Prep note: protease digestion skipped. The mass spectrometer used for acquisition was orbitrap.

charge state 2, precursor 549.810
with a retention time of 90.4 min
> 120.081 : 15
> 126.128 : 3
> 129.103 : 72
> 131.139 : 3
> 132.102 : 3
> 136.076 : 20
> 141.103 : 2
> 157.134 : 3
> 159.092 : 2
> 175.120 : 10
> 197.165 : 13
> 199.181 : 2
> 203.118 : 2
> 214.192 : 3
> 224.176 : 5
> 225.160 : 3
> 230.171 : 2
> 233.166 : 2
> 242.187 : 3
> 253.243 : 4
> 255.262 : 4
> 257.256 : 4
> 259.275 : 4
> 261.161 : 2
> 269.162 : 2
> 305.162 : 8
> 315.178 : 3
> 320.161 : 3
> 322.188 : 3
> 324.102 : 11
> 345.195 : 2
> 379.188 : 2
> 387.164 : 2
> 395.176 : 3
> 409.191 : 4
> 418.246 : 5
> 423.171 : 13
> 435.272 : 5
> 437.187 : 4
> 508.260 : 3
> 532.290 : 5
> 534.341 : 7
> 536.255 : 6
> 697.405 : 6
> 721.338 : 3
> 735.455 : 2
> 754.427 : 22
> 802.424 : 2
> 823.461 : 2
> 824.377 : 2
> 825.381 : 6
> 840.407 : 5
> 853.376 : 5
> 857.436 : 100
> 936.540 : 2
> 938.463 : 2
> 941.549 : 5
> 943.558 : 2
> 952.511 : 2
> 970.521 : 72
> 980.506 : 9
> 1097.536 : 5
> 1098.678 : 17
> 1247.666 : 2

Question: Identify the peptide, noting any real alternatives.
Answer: KLCGYVIFR (99%)

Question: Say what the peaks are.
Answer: immonium F 120.081 | immonium Y 136.076 | y1 175.120 | a2 214.192 | b2-H2O 224.176 | b2-NH3 225.160 | IF-CO internal 233.166 | b2 242.187 | IF internal 261.161 | y2-NH3 305.162 | GYV internal 320.161 | y2 322.188 | CGY internal 324.102 | b3 345.195 | y3-NH3 418.246 | CGYV internal 423.171 | y3 435.272 | LCGY internal 437.187 | y4 534.341 | y5 697.405 | y6 754.427 | y7-NH3 840.407 | y7 857.436 | y8 970.521